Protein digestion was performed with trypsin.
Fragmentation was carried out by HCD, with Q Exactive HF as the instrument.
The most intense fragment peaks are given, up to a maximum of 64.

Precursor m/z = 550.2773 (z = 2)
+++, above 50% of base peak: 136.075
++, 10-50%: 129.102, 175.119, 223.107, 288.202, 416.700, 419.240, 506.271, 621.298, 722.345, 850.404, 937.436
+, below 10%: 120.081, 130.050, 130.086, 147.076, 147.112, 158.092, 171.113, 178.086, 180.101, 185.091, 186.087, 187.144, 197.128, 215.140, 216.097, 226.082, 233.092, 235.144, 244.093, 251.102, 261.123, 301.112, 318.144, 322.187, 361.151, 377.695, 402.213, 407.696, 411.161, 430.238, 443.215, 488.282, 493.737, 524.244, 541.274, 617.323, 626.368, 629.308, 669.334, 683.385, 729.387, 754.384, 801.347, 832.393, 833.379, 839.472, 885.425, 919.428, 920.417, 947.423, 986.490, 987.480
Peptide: QNQGIQIGNQ
ID confidence: fairly high
Elemental formula: C44H74N16O17
Monoisotopic mass: 1098.5418 Da
Error: -1.6 ppm
Matched intensity: 9%
Observed mass: 1098.540 Da
Cleavage: one end was not made by the enzyme
Order taken from the database: Q1-Q3, G4-I5
Interpreted peaks:
y1: 147.08
y2: 261.12
y3: 318.14
y7: 729.39
b5: 541.27
b6: 669.33
y1-17: 130.05
y2-17: 244.09
y3-17: 301.11
b2-17: 226.08
b4-17: 411.16
b5-17: 524.24